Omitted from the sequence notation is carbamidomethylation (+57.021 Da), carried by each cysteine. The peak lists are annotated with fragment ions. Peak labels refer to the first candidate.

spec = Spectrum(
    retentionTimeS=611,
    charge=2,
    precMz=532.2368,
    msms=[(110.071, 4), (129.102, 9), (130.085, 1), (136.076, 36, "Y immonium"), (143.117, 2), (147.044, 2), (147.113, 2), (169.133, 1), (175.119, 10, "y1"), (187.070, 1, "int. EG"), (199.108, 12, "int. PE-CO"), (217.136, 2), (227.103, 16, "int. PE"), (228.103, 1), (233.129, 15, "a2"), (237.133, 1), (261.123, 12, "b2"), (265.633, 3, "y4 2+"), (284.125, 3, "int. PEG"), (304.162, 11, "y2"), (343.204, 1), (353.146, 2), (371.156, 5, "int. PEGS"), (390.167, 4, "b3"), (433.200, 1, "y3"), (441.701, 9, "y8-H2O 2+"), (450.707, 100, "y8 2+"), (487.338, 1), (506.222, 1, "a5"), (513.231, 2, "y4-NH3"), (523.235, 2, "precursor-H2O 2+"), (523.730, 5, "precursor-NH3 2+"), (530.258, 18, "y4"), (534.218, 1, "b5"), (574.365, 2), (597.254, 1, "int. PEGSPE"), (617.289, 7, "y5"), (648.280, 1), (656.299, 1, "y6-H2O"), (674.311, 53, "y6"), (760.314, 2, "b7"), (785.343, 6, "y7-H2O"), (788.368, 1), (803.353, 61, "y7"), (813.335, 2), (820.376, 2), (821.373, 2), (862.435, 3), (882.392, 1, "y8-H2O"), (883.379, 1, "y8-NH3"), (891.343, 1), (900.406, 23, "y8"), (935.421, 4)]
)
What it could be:
#1 YPEGSPEER (99%)
Monoisotopic mass: 1062.4618 Da; Precursor error: -2.6 ppm; Intensity explained: 90%; Source protein: Protein-glutamine gamma-glutamyltransferase 2 (Tgm2, P21981); Residues: 445-453; Taxon: Mus musculus; Residues the ladder does not order: none

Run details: Taxonomy: Mus musculus. Cleavage enzyme: trypsin. Measured on Orbitrap Exploris 480 (HCD).